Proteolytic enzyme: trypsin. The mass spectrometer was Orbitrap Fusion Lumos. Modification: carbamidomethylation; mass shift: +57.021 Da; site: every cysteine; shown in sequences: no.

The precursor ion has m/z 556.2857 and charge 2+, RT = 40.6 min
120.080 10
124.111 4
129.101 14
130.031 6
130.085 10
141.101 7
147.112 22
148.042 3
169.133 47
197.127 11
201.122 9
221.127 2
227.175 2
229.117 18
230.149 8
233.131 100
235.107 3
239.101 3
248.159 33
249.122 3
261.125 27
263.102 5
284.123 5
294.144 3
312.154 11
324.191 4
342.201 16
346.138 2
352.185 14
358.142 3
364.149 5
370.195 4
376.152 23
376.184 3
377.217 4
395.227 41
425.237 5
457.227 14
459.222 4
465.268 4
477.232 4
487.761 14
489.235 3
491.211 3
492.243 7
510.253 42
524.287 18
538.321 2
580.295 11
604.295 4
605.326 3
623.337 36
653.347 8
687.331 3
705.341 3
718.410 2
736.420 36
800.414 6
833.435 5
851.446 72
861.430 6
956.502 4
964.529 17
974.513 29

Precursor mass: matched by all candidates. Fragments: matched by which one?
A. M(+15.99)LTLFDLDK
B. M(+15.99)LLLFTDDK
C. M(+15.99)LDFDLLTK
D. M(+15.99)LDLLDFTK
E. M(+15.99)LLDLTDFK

The answer is D, M(+15.99)LDLLDFTK. Count of matched b and y ions: 4 for A, 4 for B, 7 for C, 11 for D and 7 for E.

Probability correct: 99%
Identified fragments:
  147.112 y1
  248.159 y2
  395.227 y3
  510.253 y4
  623.337 y5
  736.420 y6
  851.446 y7
  964.529 y8
  261.125 b2
  376.152 b3
  489.235 b4
  129.101 y1-H2O
  130.085 y1-NH3
  230.149 y2-H2O
  377.217 y3-H2O
  492.243 y4-H2O
  605.326 y5-H2O
  718.410 y6-H2O
  833.435 y7-H2O
  197.127 b2-CH4SO
  312.154 b3-CH4SO
  358.142 b3-H2O
  425.237 b4-CH4SO
  538.321 b5-CH4SO
  653.347 b6-CH4SO
  800.414 b7-CH4SO
  233.131 a2
  524.287 prec-CH4SO²⁺
  201.122 internal-LD-CO
  221.127 internal-FT-CO
  227.175 internal-LL
  229.117 internal-LD
  235.107 internal-DF-CO
  249.122 internal-FT
  263.102 internal-DF
  342.201 internal-LDL
  346.138 internal-DFT-H2O
  364.149 internal-DFT
  376.184 internal-LDF
  457.227 internal-DLLD
  477.232 internal-LDFT
  120.080 immonium F